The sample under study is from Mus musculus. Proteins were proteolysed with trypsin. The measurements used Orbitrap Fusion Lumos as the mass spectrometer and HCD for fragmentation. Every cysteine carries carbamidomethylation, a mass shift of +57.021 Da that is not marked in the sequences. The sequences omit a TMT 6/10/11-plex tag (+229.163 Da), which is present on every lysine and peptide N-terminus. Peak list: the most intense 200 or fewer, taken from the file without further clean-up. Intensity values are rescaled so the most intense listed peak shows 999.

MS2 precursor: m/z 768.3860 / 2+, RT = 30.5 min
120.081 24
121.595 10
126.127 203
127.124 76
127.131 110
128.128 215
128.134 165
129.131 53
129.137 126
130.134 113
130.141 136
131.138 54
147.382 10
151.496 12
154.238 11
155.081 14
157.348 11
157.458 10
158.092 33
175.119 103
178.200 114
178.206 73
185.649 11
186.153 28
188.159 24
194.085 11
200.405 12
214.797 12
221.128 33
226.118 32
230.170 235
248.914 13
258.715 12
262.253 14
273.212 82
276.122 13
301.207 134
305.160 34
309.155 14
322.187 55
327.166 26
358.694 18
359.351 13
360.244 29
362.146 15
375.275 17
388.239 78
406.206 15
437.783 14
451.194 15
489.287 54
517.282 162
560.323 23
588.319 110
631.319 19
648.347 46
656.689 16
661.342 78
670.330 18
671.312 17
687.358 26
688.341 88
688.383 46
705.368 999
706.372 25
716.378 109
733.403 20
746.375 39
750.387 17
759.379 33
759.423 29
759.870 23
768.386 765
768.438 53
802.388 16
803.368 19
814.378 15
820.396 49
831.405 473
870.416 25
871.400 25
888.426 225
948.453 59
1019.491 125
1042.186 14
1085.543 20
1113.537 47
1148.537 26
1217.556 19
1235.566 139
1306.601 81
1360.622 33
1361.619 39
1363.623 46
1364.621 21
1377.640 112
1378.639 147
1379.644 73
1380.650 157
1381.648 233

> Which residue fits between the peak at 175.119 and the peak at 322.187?
Difference 147.068, in line with phenylalanine (F) (residue mass 147.068).

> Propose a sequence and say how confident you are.
1. ASEAQDGPQTFR - confident

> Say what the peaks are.
120.081 = imm(F), 126.127 = tag reporter, 127.124 = tag reporter, 127.131 = tag reporter, 128.128 = tag reporter, 128.134 = tag reporter, 129.131 = tag reporter, 129.137 = tag reporter, 130.134 = tag reporter, 130.141 = tag reporter, 131.138 = tag reporter, 155.081 = internal-GP, 158.092 = y1-NH3, 175.119 = y1, 226.118 = internal-PQ, 230.170 = cleaved tag, 273.212 = a1, 301.207 = b1, 305.160 = y2-NH3, 309.155 = internal-PQT-H2O, 322.187 = y2, 327.166 = internal-PQT, 360.244 = a2, 388.239 = b2, 406.206 = y3-NH3, 489.287 = a3, 517.282 = b3, 560.323 = a4, 588.319 = b4, 631.319 = y5-NH3, 648.347 = y5, 687.358 = y6-H2O, 688.341 = y6-NH3, 688.383 = a5, 705.368 = y6, 706.372 = y6 13C, 716.378 = b5, 759.379 = parent-H2O 2+, 759.870 = parent-NH3 2+, 768.386 = parent 2+, 802.388 = y7-H2O, 803.368 = y7-NH3, 814.378 = b6-NH3, 820.396 = y7, 831.405 = b6, 870.416 = b7-H2O, 871.400 = b7-NH3, 888.426 = b7, 948.453 = y8, 1019.491 = y9, 1085.543 = a9, 1113.537 = b9, 1148.537 = y10, 1217.556 = y11-H2O, 1235.566 = y11

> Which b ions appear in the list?
b1, b2, b3, b4, b5, b6, b7 and b9.

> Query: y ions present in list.
y1, y2, y5, y6, y7, y8, y9, y10 and y11.

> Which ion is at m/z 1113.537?
That peak, m/z 1113.537, is b9: the first 9 residues (ASEAQDGPQ), charge 1+.